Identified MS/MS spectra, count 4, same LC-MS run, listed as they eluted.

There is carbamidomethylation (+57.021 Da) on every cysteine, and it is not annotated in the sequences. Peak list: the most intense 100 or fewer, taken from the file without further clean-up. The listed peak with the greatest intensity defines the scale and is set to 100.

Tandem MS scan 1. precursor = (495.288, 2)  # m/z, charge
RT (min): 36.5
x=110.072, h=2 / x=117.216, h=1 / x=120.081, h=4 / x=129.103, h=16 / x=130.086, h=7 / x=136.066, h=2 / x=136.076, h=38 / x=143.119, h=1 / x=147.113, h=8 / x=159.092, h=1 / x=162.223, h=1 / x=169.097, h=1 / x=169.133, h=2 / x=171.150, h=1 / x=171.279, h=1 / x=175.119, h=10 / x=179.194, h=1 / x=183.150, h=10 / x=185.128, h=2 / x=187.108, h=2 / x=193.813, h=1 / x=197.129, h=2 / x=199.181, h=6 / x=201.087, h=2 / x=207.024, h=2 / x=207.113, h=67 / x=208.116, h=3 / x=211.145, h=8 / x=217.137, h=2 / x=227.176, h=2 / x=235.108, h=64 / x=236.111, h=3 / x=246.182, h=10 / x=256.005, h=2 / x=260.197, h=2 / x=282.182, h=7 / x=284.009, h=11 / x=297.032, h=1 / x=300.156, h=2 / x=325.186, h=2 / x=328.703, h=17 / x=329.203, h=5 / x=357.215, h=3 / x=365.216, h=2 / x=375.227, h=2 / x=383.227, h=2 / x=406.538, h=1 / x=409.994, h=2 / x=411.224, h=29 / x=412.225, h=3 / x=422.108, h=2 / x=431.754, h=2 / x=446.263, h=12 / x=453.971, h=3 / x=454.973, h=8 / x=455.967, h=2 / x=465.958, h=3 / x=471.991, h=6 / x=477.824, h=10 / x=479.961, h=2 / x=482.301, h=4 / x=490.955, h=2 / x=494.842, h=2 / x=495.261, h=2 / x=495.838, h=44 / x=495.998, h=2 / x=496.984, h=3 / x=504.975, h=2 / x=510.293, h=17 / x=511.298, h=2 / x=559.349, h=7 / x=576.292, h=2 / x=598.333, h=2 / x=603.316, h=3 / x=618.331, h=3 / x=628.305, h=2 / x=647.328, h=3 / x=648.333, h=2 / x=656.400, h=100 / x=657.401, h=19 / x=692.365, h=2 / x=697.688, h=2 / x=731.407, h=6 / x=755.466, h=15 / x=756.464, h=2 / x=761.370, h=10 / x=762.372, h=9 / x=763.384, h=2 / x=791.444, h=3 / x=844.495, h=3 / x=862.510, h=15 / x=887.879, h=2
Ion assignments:
| m/z | ion |
|---|---|
| 147.113 | y(1)+ |
| 246.182 | y(2)+ |
| 375.227 | y(3)+ |
| 446.263 | y(4)+ |
| 559.349 | y(5)+ |
| 656.400 | y(6)+ |
| 328.703 | y(6)++ |
| 755.466 | y(7)+ |
| 235.108 | b(2)+ |
| 129.103 | y(1)-H2O+ |
| 130.086 | y(1)-NH3+ |
| 357.215 | y(3)-H2O+ |
| 207.113 | a(2)+ |
| 169.133 | int. VP-CO |
| 183.150 | int. PI-CO |
| 185.128 | int. IA |
| 197.129 | int. VP |
| 201.087 | int. AQ[Deamidated] |
| 211.145 | int. PI |
| 282.182 | int. PIA |
| 300.156 | int. AQ[Deamidated]V |
| 411.224 | int. PIAQ[Deamidated] |
| 510.293 | int. PIAQ[Deamidated]V |
| 136.076 | imm(Y) |
| 208.116 | a(2)+ isotope |
| 236.111 | b(2)+ isotope |
| 329.203 | y(6)++ isotope |
| 412.225 | int. PIAQ[Deamidated] isotope |
| 511.298 | int. PIAQ[Deamidated]V isotope |
| 657.401 | y(6)+ isotope |
| 756.464 | y(7)+ isotope |
Peptide candidates:
1) AYVPIAQ[Deamidated]VK [high]
Mods: deamidation on Q7
Calculated monoisotopic mass: 988.5593 Da
Intensity explained: 67%
Bonds covered: 7 of 8
Taxon: Homo sapiens

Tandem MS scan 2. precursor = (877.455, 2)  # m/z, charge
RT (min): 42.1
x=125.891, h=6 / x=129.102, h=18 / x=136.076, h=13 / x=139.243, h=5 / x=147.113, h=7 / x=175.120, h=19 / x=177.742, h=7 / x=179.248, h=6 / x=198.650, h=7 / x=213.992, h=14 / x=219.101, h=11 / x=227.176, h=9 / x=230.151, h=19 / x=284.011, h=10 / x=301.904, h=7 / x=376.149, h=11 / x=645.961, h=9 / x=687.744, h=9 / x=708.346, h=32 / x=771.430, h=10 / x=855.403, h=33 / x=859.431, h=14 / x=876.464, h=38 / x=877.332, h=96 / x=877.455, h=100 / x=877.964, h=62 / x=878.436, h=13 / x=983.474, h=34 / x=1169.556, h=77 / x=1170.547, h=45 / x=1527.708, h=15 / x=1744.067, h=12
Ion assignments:
| m/z | ion |
|---|---|
| 175.120 | y(1)+ |
| 708.346 | y(5)+ |
| 855.403 | y(6)+ |
| 983.474 | y(7)+ |
| 1169.556 | y(8)+ |
| 1527.708 | y(11)+ |
| 227.176 | b(2)+ |
| 771.430 | b(6)+ |
| 877.455 | precursor++ |
| 230.151 | int. TK |
| 136.076 | imm(Y) |
| 877.964 | precursor++ isotope |
Peptide candidates:
1) LLETKWQFYQNQR [high]
Mods: none
Calculated monoisotopic mass: 1752.8948 Da
Intensity explained: 55%
Bonds covered: 6 of 12
Taxon: Homo sapiens

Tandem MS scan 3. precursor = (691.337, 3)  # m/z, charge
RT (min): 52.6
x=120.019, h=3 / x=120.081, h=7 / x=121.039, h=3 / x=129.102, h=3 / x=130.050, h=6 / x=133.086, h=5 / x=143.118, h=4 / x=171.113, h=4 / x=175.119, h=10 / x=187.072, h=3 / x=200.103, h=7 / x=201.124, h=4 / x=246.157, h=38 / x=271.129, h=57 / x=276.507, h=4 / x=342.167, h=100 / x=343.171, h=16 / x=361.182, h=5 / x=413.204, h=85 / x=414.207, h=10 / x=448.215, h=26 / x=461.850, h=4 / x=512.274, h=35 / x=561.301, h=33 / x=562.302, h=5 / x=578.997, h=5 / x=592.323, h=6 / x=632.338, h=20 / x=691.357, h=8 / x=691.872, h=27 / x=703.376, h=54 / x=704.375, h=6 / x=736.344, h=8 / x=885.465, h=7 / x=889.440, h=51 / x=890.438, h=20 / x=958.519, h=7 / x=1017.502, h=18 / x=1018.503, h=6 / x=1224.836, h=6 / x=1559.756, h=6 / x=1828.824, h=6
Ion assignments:
| m/z | ion |
|---|---|
| 175.119 | y(1)+ |
| 246.157 | y(2)+ |
| 361.182 | y(3)+ |
| 448.215 | y(4)+ |
| 561.301 | y(5)+ |
| 632.338 | y(6)+ |
| 703.376 | y(7)+ |
| 889.440 | y(9)+ |
| 1017.502 | y(10)+ |
| 343.171 | y(3)-H2O+ |
| 129.102 | a(1)+ |
| 143.118 | int. AV-CO |
| 171.113 | int. AV |
| 187.072 | int. GE |
| 201.124 | int. LS |
| 562.302 | y(5)+ isotope |
| 704.375 | y(7)+ isotope |
| 890.438 | y(9)+ isotope |
| 1018.503 | y(10)+ isotope |
Peptide candidates:
1) [Carbamyl]-LEAAVAEAEQQGEAALSDAR [fairly high]
Mods: carbamylation on the N-terminus
Calculated monoisotopic mass: 2070.9818 Da
Intensity explained: 44%
Bonds covered: 9 of 19
Taxon: Homo sapiens

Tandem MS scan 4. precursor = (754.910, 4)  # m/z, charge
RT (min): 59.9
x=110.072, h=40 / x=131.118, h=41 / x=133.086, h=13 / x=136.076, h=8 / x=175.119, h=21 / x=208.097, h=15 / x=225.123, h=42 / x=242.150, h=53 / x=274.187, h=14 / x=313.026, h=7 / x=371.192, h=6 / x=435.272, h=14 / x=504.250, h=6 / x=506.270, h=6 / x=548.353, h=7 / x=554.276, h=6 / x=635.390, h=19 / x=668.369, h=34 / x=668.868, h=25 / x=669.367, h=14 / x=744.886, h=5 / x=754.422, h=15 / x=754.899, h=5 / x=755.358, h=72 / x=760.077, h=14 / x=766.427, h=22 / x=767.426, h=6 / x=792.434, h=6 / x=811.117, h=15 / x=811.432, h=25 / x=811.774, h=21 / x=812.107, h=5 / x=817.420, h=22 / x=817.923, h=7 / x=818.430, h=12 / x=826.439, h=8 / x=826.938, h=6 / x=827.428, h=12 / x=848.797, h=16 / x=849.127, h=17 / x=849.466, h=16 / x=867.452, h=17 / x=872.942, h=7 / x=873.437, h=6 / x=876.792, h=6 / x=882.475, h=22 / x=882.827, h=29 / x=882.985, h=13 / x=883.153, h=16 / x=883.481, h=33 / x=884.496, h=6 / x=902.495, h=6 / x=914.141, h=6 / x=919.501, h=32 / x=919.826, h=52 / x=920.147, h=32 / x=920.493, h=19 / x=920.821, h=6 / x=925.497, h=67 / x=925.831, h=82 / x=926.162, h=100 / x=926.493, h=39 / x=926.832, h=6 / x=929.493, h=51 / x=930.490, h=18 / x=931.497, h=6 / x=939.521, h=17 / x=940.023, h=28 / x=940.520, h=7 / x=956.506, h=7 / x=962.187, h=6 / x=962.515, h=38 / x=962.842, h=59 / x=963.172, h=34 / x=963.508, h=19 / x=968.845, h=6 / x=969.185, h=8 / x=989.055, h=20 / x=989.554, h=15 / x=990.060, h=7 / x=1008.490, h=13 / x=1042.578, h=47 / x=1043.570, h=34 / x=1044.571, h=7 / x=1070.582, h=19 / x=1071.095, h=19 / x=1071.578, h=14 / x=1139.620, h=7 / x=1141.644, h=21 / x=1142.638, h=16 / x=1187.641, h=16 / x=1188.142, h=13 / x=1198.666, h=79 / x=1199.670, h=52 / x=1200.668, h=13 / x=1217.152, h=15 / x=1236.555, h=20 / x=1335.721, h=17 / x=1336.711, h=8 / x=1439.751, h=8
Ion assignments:
| m/z | ion |
|---|---|
| 175.119 | y(1)+ |
| 435.272 | y(3)+ |
| 548.353 | y(4)+ |
| 635.390 | y(5)+ |
| 766.427 | y(6)+ |
| 929.493 | y(7)+ |
| 1042.578 | y(8)+ |
| 1141.644 | y(9)+ |
| 1198.666 | y(10)+ |
| 1335.721 | y(11)+ |
| 668.369 | y(11)++ |
| 826.439 | y(15)++ |
| 939.521 | y(17)++ |
| 989.055 | y(18)++ |
| 1070.582 | y(19)++ |
| 1187.641 | y(21)++ |
| 848.797 | y(23)+++ |
| 882.475 | y(24)+++ |
| 925.497 | y(25)+++ |
| 242.150 | b(2)+ |
| 371.192 | b(3)+ |
| 817.420 | y(15)-H2O++ |
| 225.123 | b(2)-NH3+ |
| 110.072 | imm(H) |
| 136.076 | imm(Y) |
| 668.868 | y(11)++ isotope |
| 669.367 | y(11)++ 2nd isotope |
| 767.426 | y(6)+ isotope |
| 817.923 | y(15)-H2O++ isotope |
| 818.430 | y(15)-H2O++ 2nd isotope |
| 826.938 | y(15)++ isotope |
| 849.127 | y(23)+++ isotope |
| 849.466 | y(23)+++ 2nd isotope |
| 925.831 | y(25)+++ isotope |
| 926.162 | y(25)+++ 2nd isotope |
| 926.493 | y(25)+++ 3rd isotope |
| 930.490 | y(7)+ isotope |
| 931.497 | y(7)+ 2nd isotope |
| 940.023 | y(17)++ isotope |
| 940.520 | y(17)++ 2nd isotope |
| 989.554 | y(18)++ isotope |
| 990.060 | y(18)++ 2nd isotope |
| 1142.638 | y(9)+ isotope |
| 1188.142 | y(21)++ isotope |
| 1199.670 | y(10)+ isotope |
| 1200.668 | y(10)+ 2nd isotope |
Peptide candidates:
1) LQETLGPHYVLLSSAAHGVLYMSLFIR isolated at M+1 [fairly high]
Mods: none
Calculated monoisotopic mass: 3014.6052 Da
Intensity explained: 56%
Bonds covered: 18 of 26
Taxon: Homo sapiens

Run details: Taxon: Homo sapiens. The digest was prepared with trypsin. Fragmentation by HCD.